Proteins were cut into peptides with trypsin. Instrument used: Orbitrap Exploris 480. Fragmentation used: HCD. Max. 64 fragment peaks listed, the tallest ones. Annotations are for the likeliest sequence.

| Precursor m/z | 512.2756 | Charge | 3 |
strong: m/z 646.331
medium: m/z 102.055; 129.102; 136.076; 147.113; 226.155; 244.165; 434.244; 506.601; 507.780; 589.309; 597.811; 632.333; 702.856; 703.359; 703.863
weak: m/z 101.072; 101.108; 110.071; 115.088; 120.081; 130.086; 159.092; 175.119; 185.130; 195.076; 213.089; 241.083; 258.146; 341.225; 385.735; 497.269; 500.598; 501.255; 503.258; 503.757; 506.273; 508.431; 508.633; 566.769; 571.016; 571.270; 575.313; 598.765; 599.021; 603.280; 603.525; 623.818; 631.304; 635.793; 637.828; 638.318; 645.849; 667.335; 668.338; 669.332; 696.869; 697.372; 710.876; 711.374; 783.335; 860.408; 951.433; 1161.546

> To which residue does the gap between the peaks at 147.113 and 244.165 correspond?
gap=97.052; residue=proline (P); residue mass=97.053

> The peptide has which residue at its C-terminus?
Lysine, written K.

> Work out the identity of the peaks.
646.331 -> b11^2, 129.102 -> y1-H2O, 244.165 -> y2, 434.244 -> b8^2, 703.863 -> y12-NH3^2+2i, 589.309 -> b10^2, 136.076 -> imm Y, 506.601 -> prec-NH3^3, 703.359 -> y12-NH3^2+i, 702.856 -> y12-NH3^2, 226.155 -> y2-H2O, 507.780 -> b9^2, 147.113 -> y1, 711.374 -> y12^2, 668.338 -> y5, 130.086 -> y1-NH3, 120.081 -> imm F, 341.225 -> b3, 506.273 -> prec-H2O^3, 667.335 -> y11-NH3^2, 101.108 -> imm K, 503.258 -> y4-H2O, 185.130 -> b2

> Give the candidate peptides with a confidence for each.
IARPSRADFYNPK
Confidence: very high

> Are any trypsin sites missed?
1, namely after R6.

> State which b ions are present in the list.
b2, b3, b8, b9, b10 and b11.